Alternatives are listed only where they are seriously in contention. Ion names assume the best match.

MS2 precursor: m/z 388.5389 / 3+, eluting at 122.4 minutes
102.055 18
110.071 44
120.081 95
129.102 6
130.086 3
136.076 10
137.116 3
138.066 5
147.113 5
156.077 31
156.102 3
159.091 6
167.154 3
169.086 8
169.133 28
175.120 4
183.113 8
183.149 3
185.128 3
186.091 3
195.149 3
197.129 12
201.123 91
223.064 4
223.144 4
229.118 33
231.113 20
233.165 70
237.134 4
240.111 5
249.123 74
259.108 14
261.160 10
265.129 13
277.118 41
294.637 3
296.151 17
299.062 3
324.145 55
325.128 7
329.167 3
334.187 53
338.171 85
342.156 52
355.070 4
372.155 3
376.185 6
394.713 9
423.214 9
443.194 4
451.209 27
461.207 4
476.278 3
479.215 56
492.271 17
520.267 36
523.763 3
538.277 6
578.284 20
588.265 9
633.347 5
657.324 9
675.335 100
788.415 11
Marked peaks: 156.077: y1, 342.156: y2, 479.215: y3, 240.111: y3++, 578.284: y4, 675.335: y5, 338.171: y5++, 788.415: y6, 394.713: y6++, 229.118: b2, 376.185: b3, 138.066: y1-H2O, 324.145: y2-H2O, 461.207: y3-H2O, 523.763: y8-H2O++, 201.123: a2, 169.133: PV-CO internal, 197.129: PV internal, 233.165: FL-CO internal, 237.134: VH internal, 249.123: EF-CO internal, 259.108: EF-H2O internal, 261.160: FL internal, 277.118: EF internal, 334.187: PVH internal, 423.214: VHW internal, 520.267: PVHW internal, 102.055: immonium E, 110.071: immonium H, 120.081: immonium F, 159.091: immonium W
Proposed sequence: VEFLPVHWH
Conf.: firm
Not ruled out: none in contention
Molecular formula: C58H78N14O12
Theoretical neutral mass: 1162.5924 Da
Error: +2.2 ppm
Share of listed intensity explained: 83%
Backbone bonds with an ion: 7 of 8
Protein: SEC23-interacting protein (SEC23IP, Q9Y6Y8)
Organism: Homo sapiens
Measured neutral mass: 1162.595 Da
Order not fixed by the main ion series: V1-E2

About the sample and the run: Origin (species): Homo sapiens. Experimental condition: material: prostate tissue, FFPE radical prostatectomy; extract: whole cell protein extract, FASP digest; method: super-SILAC spike-in, SAX fractionation, Q Exactive. Fragmentation was carried out by HCD.